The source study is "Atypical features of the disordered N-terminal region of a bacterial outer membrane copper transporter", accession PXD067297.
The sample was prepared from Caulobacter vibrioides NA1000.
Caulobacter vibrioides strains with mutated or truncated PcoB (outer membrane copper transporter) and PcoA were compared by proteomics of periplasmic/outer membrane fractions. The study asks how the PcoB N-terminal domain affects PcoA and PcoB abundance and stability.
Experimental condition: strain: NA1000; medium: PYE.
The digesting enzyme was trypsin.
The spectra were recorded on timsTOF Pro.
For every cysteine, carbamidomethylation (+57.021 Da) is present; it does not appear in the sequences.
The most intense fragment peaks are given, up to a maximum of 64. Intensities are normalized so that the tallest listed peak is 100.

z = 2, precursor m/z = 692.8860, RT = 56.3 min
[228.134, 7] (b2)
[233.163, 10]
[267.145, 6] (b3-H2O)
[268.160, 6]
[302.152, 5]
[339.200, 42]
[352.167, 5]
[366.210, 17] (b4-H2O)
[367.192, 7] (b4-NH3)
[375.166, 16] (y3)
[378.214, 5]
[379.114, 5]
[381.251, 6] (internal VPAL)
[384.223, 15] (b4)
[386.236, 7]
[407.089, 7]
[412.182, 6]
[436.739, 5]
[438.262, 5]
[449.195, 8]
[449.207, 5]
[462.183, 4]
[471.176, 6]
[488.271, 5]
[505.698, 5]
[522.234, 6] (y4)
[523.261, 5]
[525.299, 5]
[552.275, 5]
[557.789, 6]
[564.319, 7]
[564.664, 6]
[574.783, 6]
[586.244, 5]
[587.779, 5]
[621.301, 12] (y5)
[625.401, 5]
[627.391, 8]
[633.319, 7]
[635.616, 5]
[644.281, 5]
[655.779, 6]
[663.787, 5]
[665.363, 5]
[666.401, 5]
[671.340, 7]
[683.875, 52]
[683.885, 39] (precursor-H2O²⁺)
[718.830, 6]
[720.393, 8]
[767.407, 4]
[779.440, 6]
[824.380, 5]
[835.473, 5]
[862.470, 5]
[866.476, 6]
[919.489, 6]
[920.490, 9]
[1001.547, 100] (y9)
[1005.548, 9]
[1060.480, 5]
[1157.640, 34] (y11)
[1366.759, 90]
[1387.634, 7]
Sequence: QVGVPALVVFMN[-17.0265]K (low, 40%); alternatively other (low, 60%)